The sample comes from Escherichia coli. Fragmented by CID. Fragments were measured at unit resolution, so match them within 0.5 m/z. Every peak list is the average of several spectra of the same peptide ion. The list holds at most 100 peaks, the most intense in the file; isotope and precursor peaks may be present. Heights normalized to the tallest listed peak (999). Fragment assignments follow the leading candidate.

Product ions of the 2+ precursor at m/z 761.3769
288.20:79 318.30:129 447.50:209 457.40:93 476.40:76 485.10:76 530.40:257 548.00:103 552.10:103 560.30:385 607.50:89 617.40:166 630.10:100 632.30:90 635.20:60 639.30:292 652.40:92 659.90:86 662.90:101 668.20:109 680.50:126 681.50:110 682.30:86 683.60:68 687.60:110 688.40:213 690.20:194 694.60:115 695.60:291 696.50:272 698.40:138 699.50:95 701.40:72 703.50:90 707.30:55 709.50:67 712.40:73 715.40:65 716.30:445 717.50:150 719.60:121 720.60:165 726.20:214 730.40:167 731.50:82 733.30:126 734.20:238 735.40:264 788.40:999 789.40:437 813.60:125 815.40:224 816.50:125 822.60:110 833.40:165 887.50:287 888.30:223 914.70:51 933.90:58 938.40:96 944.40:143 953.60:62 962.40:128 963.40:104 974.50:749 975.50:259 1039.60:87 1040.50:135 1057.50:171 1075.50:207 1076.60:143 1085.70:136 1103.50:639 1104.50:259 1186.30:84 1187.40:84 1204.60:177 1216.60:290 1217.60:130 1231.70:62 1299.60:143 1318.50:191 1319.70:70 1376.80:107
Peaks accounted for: y3 at 318.30, y5 at 560.30, y7 at 788.40, y8 at 887.50, y9 at 974.50, y10 at 1103.50, y11 at 1216.60, b6 at 635.20, b8 at 833.40, b9 at 962.40, b10 at 1075.50, b11 at 1204.60, b3-H2O at 288.20, b7-H2O at 716.30, b8-H2O at 815.40, b9-H2O at 944.40, b10-H2O at 1057.50, y7 M+1 at 789.40, b8-H2O M+1 at 816.50, y9 M+1 at 975.50, b10 M+1 at 1076.60, y10 M+1 at 1104.50, y11 M+1 at 1217.60
Shortlist: {"GM(+15.99)TLESVVELENGK": "99%"}
Formula: C63H108N16O25S; Calculated mass: 1520.7392 Da; Explained intensity: 46%; Bonds covered: 9 of 13; Stretches of unproven order: G1-T3, N12-K14